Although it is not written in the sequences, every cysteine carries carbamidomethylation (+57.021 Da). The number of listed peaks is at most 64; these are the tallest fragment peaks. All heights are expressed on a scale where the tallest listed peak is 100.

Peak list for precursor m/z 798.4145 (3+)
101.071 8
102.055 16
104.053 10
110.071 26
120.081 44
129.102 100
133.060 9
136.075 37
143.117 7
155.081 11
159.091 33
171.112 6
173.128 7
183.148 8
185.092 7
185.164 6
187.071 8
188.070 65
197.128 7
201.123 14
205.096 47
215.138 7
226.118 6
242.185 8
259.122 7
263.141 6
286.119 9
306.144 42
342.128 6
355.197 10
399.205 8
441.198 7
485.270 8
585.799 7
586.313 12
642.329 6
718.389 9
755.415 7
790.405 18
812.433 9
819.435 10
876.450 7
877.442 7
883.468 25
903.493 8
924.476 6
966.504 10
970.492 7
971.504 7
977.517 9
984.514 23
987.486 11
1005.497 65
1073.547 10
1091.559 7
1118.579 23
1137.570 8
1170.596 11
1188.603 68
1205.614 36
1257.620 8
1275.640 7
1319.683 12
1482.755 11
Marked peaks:
102.055 → immonium E
104.053 → immonium M
120.081 → immonium F
143.117 → internal LG-CO
155.081 → internal PG
159.091 → immonium W
171.112 → internal LG
173.128 → internal VT-CO
185.092 → internal SP
187.071 → internal GE
201.123 → internal VT
205.096 → y1
242.185 → internal IK
286.119 → internal PGM
306.144 → y2
355.197 → internal ISPG
399.205 → internal PGMI
585.799 → y11-H2O^2
642.329 → internal PGMIKD
718.389 → b7
790.405 → y7
819.435 → b8
876.450 → b9
903.493 → y8
971.504 → b19-H2O^2
987.486 → b10-H2O
1005.497 → b10
1073.547 → y10-H2O
1091.559 → y10
1118.579 → b11
1170.596 → y11-H2O
1188.603 → y11
1205.614 → b12
1257.620 → y12-H2O
1275.640 → y12
Peptide call: KVTNGAFTGEISPGMIKDLGATW, 99%
Modifications: none
Elemental formula: C107H169N27O33S
Theoretical neutral mass: 2392.2097 Da
Error: +5.0 ppm
Matched intensity: 57%
Cleavages seen: 11 of 22
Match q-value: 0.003
Taxon: Mus musculus

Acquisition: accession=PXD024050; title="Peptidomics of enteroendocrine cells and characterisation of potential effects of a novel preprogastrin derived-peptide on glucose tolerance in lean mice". Sample: Mus musculus. Protease digestion: not performed. Spectrometer: Q Exactive.